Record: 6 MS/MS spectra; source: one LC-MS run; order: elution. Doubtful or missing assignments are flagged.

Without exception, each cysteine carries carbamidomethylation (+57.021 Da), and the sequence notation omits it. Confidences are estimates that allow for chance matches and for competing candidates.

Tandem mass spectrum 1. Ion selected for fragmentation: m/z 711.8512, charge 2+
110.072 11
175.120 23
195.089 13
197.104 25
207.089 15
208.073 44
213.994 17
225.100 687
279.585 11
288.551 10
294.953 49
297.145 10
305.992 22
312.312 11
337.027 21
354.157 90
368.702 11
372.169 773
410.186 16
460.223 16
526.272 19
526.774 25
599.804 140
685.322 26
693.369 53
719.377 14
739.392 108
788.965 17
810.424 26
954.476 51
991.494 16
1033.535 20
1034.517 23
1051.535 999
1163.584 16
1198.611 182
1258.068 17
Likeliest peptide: SHFPGSAPSSVGHR
Confidence: fairly high, 90%
Calculated monoisotopic mass: 1421.6800 Da | Protein's organism: Homo sapiens
Labelled peaks: 110.072 [imm(H)], 175.120 [y1], 195.089 [internal-GH], 197.104 [a2], 207.089 [b2-H2O], 225.100 [b2], 354.157 [b3-H2O], 372.169 [b3], 526.272 [y11^2], 526.774 [y11^2 iso1], 599.804 [y12^2], 739.392 [y7], 810.424 [y8], 954.476 [y10], 1033.535 [y11-H2O], 1034.517 [y11-NH3], 1051.535 [y11], 1198.611 [y12]

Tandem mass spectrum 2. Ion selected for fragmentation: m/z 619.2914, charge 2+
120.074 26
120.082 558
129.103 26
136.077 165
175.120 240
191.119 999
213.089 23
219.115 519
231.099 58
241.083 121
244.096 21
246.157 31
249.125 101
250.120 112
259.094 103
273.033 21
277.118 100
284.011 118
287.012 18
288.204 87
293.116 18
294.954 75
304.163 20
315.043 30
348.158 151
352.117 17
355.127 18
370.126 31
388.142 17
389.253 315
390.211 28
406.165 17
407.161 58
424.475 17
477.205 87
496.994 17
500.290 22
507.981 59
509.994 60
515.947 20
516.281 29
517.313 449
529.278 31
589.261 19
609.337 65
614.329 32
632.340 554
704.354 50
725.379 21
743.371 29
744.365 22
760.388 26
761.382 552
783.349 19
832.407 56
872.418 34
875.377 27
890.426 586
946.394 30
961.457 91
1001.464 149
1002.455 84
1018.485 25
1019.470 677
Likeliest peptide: AFEEEN(+0.98)QTIR
Confidence: high, 98%
Calculated monoisotopic mass: 1236.5622 Da | Protein's organism: Homo sapiens
Labelled peaks: 120.082 [imm(F)], 175.120 [y1], 191.119 [a2], 219.115 [b2], 231.099 [internal-EE-CO], 241.083 [internal-EE-H2O], 244.096 [internal-N(+0.98)Q], 249.125 [internal-FE-CO], 259.094 [internal-EE], 277.118 [internal-FE], 288.204 [y2], 348.158 [b3], 389.253 [y3], 406.165 [internal-FEE], 477.205 [b4], 500.290 [y4-NH3], 517.313 [y4], 614.329 [y5-H2O], 632.340 [y5], 743.371 [y6-H2O], 761.382 [y6], 872.418 [y7-H2O], 890.426 [y7], 1001.464 [y8-H2O], 1019.470 [y8]

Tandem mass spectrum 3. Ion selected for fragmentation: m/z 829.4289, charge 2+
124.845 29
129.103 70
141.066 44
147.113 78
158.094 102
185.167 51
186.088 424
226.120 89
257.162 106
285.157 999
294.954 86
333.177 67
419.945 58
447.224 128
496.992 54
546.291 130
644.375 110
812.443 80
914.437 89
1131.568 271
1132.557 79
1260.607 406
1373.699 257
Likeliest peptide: NAVIESLQEQVNN(+0.98)AK
Confidence: medium, 70%
Runners-up: NAVIESLQEQVN(+0.98)NAK [very low, 30%]
Protein's organism: Homo sapiens
Labelled peaks (top candidate): 129.103 [y1-H2O], 147.113 [y1], 158.094 [a2], 186.088 [b2], 257.162 [a3], 285.157 [b3], 333.177 [y3], 447.224 [y4], 546.291 [y5], 1131.568 [y10], 1260.607 [y11], 1373.699 [y12]

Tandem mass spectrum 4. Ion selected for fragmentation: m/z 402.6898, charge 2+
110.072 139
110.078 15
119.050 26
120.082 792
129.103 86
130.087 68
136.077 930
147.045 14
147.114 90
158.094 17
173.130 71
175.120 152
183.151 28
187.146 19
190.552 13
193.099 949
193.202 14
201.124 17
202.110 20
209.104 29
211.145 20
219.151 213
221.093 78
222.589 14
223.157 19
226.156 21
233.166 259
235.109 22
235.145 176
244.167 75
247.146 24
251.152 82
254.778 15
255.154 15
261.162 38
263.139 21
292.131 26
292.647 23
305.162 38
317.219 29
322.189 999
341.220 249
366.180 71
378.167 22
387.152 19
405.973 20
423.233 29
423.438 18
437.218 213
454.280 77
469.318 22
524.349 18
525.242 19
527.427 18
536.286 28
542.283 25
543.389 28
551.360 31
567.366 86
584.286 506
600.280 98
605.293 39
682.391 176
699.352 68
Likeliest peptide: GYFDFR
Confidence: medium, 80%
Runners-up: anything else [very low, 20%]
Labelled peaks: 120.082 [imm(F)], 136.077 [imm(Y)], 158.094 [y1-NH3], 175.120 [y1], 193.099 [a2], 221.093 [b2], 292.647 [y4^2], 305.162 [y2-NH3], 322.189 [y2], 437.218 [y3], 584.286 [y4]

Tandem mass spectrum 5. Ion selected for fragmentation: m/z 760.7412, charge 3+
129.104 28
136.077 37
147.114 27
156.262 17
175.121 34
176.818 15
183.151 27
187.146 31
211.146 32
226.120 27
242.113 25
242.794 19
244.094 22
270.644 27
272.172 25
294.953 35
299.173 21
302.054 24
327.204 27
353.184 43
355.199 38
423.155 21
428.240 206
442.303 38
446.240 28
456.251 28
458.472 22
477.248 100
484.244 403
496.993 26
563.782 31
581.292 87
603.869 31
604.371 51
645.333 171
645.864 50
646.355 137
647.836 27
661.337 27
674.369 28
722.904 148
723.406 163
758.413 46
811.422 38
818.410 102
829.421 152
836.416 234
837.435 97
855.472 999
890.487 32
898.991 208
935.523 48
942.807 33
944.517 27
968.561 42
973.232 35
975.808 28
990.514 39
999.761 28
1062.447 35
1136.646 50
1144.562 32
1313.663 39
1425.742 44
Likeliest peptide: PSGLEPPGTPGPGPALPLGAASSPR
Confidence: high, 99%
Calculated monoisotopic mass: 2279.1910 Da | Protein's organism: Homo sapiens
Labelled peaks: 175.121 [y1], 183.151 [internal-LP-CO], 211.146 [internal-LP], 226.120 [internal-GPA], 242.113 [b3], 272.172 [y2], 327.204 [a4], 353.184 [internal-PPGT], 355.199 [b4], 428.240 [y9^2], 446.240 [y4], 456.251 [a5], 477.248 [internal-PGPGPA], 484.244 [b5], 581.292 [b6], 645.333 [y7], 645.864 [y14^2], 674.369 [y15^2], 722.904 [y16^2], 723.406 [y16^2 iso1], 758.413 [y8], 818.410 [b9-H2O], 836.416 [b9], 855.472 [y9], 890.487 [y20-NH3^2], 898.991 [y20^2], 968.561 [y10], 1136.646 [y12], 1144.562 [b13], 1425.742 [b16]

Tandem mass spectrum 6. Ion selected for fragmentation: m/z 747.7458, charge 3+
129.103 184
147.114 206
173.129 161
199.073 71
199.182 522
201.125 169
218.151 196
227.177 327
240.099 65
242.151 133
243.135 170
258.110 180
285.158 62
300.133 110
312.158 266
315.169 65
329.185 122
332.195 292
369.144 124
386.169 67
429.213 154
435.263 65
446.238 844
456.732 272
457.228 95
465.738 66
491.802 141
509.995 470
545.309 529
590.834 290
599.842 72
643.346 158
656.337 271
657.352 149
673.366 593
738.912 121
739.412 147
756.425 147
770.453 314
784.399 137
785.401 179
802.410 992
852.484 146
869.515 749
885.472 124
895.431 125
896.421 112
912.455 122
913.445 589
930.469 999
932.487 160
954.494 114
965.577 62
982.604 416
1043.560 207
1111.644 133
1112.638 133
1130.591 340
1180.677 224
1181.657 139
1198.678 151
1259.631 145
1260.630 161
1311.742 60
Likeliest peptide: LLTEKNAVIESLQEQVNNAK
Confidence: high, 99%
Calculated monoisotopic mass: 2240.2012 Da | Protein's organism: Homo sapiens
Labelled peaks: 129.103 [y1-H2O], 147.114 [y1], 199.182 [a2], 201.125 [y2-NH3], 218.151 [y2], 227.177 [b2], 240.099 [internal-QE-H2O], 242.151 [internal-LQ], 243.135 [internal-IE], 258.110 [internal-QE], 285.158 [internal-NAV], 300.133 [internal-NNA], 315.169 [y3-NH3], 329.185 [internal-SLQ], 332.195 [y3], 386.169 [internal-QEQ], 429.213 [y4-NH3], 435.263 [b8^2], 446.238 [y4], 456.732 [y8-H2O^2], 457.228 [y8-NH3^2], 465.738 [y8^2], 491.802 [b9^2], 545.309 [y5], 590.834 [b11-H2O^2], 599.842 [b11^2], 656.337 [y6-NH3], 673.366 [y6], 770.453 [b7], 784.399 [y7-H2O], 802.410 [y7], 852.484 [b8-NH3], 869.515 [b8], 912.455 [y8-H2O], 913.445 [y8-NH3], 930.469 [y8], 965.577 [b9-NH3], 982.604 [b9], 1043.560 [y9], 1111.644 [b10], 1130.591 [y10], 1180.677 [b11-H2O], 1181.657 [b11-NH3], 1198.678 [b11], 1259.631 [y11], 1260.630 [y11 iso1]

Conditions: The biological material was derived from Homo sapiens. The proteins underwent trypsin digestion. Fragmentation by HCD.